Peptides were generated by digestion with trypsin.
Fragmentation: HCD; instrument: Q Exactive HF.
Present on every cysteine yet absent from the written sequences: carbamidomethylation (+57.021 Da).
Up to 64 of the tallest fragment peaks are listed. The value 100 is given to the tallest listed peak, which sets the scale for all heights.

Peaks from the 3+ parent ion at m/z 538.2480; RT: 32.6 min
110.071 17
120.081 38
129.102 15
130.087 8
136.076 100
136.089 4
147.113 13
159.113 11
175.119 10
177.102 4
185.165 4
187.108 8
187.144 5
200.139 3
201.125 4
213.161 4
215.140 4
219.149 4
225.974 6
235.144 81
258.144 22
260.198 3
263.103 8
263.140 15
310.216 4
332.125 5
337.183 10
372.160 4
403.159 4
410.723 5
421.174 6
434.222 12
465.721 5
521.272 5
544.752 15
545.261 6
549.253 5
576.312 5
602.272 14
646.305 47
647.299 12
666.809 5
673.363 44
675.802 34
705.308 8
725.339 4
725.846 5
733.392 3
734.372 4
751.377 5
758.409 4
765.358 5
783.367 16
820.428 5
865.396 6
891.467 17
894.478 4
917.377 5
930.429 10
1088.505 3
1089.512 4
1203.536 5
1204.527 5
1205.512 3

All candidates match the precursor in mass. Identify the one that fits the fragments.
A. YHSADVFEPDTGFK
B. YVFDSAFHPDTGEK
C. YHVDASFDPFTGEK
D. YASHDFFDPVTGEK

Option B: YVFDSAFHPDTGEK. Matched b and y ions per candidate: 2 for A, 14 for B, 3 for C and 4 for D.

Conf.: confident
Matched peaks:
ion	m/z
H immonium	110.071
F immonium	120.081
y(1)-H2O	129.102
y(1)-NH3	130.087
Y immonium	136.076
y(1)	147.113
a(2)	235.144
y(2)-H2O	258.144
int FD	263.103
b(2)	263.140
int FDSA	421.174
y(4)	434.222
y(8)²⁺	465.721
y(10)²⁺	544.752
y(5)	549.253
y(11)²⁺	602.272
y(6)	646.305
y(12)²⁺	675.802
y(13)²⁺	725.339
y(13)²⁺ 13C	725.846
y(7)-H2O	765.358
y(7)	783.367
y(8)	930.429
y(10)	1088.505
y(10) 13C	1089.512
y(11)	1203.536